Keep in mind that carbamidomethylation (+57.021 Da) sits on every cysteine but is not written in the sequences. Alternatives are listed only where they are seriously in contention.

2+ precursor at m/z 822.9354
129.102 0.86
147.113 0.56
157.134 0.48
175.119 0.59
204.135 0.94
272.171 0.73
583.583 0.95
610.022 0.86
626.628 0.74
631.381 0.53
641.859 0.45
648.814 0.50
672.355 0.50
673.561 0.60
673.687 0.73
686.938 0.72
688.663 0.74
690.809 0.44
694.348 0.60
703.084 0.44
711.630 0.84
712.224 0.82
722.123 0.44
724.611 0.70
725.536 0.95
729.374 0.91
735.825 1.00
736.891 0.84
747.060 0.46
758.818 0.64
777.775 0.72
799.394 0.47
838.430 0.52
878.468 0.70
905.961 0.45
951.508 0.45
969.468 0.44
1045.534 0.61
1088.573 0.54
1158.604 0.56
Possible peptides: {"VDIGTAHIAGYTLEGK": "highly likely, 90%"}
Formula: C73H117N19O24
Theoretical neutral mass: 1643.8519 Da
Error: +2.6 ppm
Explained intensity: 20%
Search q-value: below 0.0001
Precursor neutral mass: 1643.856 Da
Residues whose order the peaks leave open: V1-A6, G10-E14
What each peak is:
129.102 0.86 y1-H2O
147.113 0.56 y1
157.134 0.48 ?
175.119 0.59 ?
204.135 0.94 y2
272.171 0.73 ?
583.583 0.95 ?
610.022 0.86 ?
626.628 0.74 ?
631.381 0.53 ?
641.859 0.45 ?
648.814 0.50 ?
672.355 0.50 ?
673.561 0.60 ?
673.687 0.73 ?
686.938 0.72 ?
688.663 0.74 ?
690.809 0.44 ?
694.348 0.60 b7
703.084 0.44 ?
711.630 0.84 ?
712.224 0.82 ?
722.123 0.44 ?
724.611 0.70 ?
725.536 0.95 ?
729.374 0.91 ?
735.825 1.00 ?
736.891 0.84 ?
747.060 0.46 ?
758.818 0.64 ?
777.775 0.72 ?
799.394 0.47 ?
838.430 0.52 y8
878.468 0.70 b9
905.961 0.45 ?
951.508 0.45 y9
969.468 0.44 ?
1045.534 0.61 ?
1088.573 0.54 y10
1158.604 0.56 ?

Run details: The proteins were cleaved with trypsin. Mass spectrometer Q Exactive HF, fragmentation HCD.